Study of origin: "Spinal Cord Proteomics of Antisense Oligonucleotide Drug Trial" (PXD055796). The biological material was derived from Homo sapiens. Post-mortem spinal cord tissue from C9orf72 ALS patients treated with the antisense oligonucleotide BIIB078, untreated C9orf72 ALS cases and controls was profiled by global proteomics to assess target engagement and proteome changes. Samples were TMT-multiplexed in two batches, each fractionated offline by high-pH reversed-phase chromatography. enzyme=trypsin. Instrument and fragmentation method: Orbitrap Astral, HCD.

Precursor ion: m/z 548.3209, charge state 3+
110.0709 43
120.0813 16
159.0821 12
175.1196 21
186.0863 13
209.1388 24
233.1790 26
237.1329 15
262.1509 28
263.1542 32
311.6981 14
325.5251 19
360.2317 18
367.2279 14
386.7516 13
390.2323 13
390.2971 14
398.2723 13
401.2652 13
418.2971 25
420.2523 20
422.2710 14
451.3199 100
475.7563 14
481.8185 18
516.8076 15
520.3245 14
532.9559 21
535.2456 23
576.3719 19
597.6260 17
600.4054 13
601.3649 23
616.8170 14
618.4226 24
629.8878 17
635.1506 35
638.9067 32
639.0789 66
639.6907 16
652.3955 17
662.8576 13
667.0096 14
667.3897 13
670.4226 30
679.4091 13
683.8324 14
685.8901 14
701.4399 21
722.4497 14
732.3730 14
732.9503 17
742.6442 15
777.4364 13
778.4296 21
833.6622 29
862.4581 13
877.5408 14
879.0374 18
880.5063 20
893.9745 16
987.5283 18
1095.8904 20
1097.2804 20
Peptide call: (+304.21)-LLSATGESEK(+304.21), probability 90%
Modified residues: a TMTpro tag on the N-terminus and a TMTpro tag on K10; Formula: C59[13C]14H125N13[15N]4O24; Monoisotopic mass: 1641.9434 Da; Share of listed intensity explained: 16%; Protein: Tetraspanin-8 (TSPAN8, P19075); Location: 127-136; Measured neutral mass: 1641.941 Da; Order not fixed by the main ion series: L2-S3, A4-E7, S8-E9
Annotated peaks: y1 451.32 | y3 667.39 | b1 418.30 | b3 618.42 | y4-H2O 778.43 | b3-H2O 600.41 | a1 390.30